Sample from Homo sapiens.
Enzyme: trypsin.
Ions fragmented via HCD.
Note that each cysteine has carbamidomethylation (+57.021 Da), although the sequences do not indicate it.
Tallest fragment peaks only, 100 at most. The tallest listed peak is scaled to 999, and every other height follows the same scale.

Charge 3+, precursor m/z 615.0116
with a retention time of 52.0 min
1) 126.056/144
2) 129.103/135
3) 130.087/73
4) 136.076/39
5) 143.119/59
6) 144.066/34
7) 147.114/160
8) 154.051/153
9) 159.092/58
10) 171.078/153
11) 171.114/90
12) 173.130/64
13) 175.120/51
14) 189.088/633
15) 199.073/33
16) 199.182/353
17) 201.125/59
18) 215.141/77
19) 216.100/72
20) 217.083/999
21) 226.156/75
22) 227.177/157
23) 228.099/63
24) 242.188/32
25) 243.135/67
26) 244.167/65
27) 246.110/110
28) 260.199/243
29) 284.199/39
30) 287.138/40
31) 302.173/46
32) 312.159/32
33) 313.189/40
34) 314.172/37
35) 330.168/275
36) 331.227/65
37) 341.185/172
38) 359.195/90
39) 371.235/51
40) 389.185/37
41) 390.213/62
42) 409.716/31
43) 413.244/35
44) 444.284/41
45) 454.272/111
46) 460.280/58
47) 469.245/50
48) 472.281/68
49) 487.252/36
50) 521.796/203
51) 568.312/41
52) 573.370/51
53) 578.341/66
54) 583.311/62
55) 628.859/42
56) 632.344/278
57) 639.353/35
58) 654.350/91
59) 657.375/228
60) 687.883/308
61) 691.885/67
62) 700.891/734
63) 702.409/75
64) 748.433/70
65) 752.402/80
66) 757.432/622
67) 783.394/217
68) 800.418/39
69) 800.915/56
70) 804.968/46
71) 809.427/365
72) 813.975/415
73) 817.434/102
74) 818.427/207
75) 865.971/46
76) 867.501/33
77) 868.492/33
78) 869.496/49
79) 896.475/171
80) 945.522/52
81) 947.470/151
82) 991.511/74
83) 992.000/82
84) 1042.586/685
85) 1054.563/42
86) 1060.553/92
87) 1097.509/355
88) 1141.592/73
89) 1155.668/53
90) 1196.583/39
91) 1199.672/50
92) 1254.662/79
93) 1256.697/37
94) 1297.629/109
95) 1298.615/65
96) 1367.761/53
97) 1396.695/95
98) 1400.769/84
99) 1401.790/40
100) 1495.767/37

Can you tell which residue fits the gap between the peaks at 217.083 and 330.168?
The interval measures 113.085 and matches leucine or isoleucine (L/I), residue mass 113.084.

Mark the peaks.
129.103 is y1-H2O | 130.087 is y1-NH3 | 147.114 is y1 | 173.130 is internal LS-CO | 189.088 is a2 | 199.073 is b2-H2O | 199.182 is internal IL-CO | 201.125 is internal LS | 215.141 is internal TL | 217.083 is b2 | 226.156 is internal PK | 227.177 is internal IL | 228.099 is internal SGT-H2O | 242.188 is y2-H2O | 243.135 is internal Q[+0.9840]I | 246.110 is internal SGT | 260.199 is y2 | 302.173 is a3 | 312.159 is b3-H2O | 314.172 is internal ELA | 330.168 is b3 | 341.185 is internal PKD | 359.195 is internal LSGT | 371.235 is y3-H2O | 454.272 is internal LPKD | 460.280 is y4 | 521.796 is y9(2+) | 573.370 is y5 | 578.341 is y10(2+) | 583.311 is internal PKDEL | 628.859 is y11(2+) | 654.350 is internal PKDELA | 657.375 is y12(2+) | 691.885 is y13-H2O(2+) | 700.891 is y13(2+) | 702.409 is y6 | 748.433 is y14-H2O(2+) | 757.432 is y14(2+) | 804.968 is y15-H2O(2+) | 813.975 is y15(2+) | 817.434 is y7 | 869.496 is y16-H2O(2+) | 945.522 is y8 | 1042.586 is y9 | 1155.668 is y10 | 1400.769 is y13

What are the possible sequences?
SQ[+0.9840]ILSGTLPKDELAELK 99%

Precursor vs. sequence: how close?
That is an error of +7.8 ppm, since the calculated m/z is 615.0068.

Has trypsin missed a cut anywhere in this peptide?
Total missed: 1 (after K10).

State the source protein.
Dedicator of cytokinesis protein 5 (DOCK5, Q9H7D0), residues 129 to 145.

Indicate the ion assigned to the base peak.
For m/z 217.083, the assignment is b2: the first 2 residues (SQ), charge 1+.